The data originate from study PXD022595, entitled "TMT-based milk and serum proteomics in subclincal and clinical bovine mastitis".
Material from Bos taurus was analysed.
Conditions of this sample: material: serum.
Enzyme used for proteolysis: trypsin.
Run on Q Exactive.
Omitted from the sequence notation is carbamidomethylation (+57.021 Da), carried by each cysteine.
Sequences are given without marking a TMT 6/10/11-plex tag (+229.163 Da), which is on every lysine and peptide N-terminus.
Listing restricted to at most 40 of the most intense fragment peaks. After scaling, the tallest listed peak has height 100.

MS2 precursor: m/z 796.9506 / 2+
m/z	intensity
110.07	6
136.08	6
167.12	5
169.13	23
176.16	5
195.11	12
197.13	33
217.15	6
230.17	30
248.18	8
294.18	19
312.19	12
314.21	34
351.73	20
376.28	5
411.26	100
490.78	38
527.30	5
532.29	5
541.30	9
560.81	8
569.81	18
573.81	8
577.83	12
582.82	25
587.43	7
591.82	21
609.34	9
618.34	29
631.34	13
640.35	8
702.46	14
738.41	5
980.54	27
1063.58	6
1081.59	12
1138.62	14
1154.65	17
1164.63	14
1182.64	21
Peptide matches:
1. KDYDTTPPVV (secure, 99%)
Formula: C67[13C]8H119N13[15N]2O22
Theoretical neutral mass: 1591.8863 Da
Backbone bonds with an ion: 8 of 9
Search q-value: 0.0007
Peaks accounted for: y2 (217.15); y3 (314.21); y4 (411.26); b1 (587.43); b2 (702.46); b4 (980.54); b5 (1081.59); b5 2+ (541.30); b6 (1182.64); b6 2+ (591.82); b7 2+ (640.35); b9 2+ (738.41); b5-H2O (1063.58); b5-H2O 2+ (532.29); b6-H2O (1164.63); b6-H2O 2+ (582.82); b7-H2O 2+ (631.34); a6 (1154.65); internal PP-CO (167.12); internal PV-CO (169.13); internal PP (195.11); internal PV (197.13); internal PPV (294.18); immonium Y (136.08); whole tag (230.17)